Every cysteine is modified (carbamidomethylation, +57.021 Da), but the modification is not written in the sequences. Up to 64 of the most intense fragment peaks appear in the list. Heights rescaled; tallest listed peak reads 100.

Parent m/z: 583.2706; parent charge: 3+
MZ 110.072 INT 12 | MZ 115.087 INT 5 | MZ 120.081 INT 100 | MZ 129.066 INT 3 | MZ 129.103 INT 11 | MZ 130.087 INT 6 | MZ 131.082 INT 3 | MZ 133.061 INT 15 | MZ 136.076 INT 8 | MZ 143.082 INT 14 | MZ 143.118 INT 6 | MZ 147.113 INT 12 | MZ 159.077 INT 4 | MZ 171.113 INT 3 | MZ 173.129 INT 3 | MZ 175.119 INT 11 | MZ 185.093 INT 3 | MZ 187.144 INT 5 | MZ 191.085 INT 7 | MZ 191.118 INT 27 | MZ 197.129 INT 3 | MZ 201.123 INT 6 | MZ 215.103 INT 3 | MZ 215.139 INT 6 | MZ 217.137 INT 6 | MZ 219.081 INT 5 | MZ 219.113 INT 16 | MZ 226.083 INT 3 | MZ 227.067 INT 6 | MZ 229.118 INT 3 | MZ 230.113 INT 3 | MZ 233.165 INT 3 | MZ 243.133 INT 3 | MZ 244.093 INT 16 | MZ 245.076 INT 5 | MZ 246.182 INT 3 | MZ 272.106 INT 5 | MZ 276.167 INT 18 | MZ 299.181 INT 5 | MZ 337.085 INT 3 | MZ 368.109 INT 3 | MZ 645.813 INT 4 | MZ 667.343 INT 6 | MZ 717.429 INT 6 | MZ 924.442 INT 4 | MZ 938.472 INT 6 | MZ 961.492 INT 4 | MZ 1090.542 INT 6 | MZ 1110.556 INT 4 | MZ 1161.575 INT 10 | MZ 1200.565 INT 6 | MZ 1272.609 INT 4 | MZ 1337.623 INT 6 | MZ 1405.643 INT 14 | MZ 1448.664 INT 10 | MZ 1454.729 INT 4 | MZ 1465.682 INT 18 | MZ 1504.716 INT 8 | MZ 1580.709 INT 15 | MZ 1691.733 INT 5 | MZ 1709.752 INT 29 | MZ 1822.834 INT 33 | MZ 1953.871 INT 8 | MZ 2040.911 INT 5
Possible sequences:
1) DQVDEAEEDLREATK, probability 0.99
Mods: none; Molecular formula: C70H114N20O32; Calculated mass: 1746.7908 Da; Intensity explained: 18%; Bonds covered: 8 of 14; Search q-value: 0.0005; Protein: DNA topoisomerase I (LOC118273729, A0A2H1WTL6); Organism: Spodoptera frugiperda; Neutral mass: 1746.790 Da; Order taken from the database: D1-Q2, E8-D9, L10-T14
Peak labels:
y1 147.113
y6 717.429
y8 961.492
y9 1090.542
y10 1161.575
y11++ 645.813
y12 1405.643
y13 1504.716
b2 244.093
y1-H2O 129.103
y1-NH3 130.087
y11-H2O 1272.609
b2-H2O 226.083
b2-NH3 227.067

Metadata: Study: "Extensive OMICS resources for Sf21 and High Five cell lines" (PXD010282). Organisms in this study: Spodoptera frugiperda and Trichoplusia ni. Sample details: strain: Sf21; material: cells; extract: tryptic peptides, high pH reversed-phase prefractionated; method: MaxQuant Andromeda peak list, HCD FTMS. Proteins were subjected to digestion with trypsin. Note that fragments of known charge are reported as if singly charged.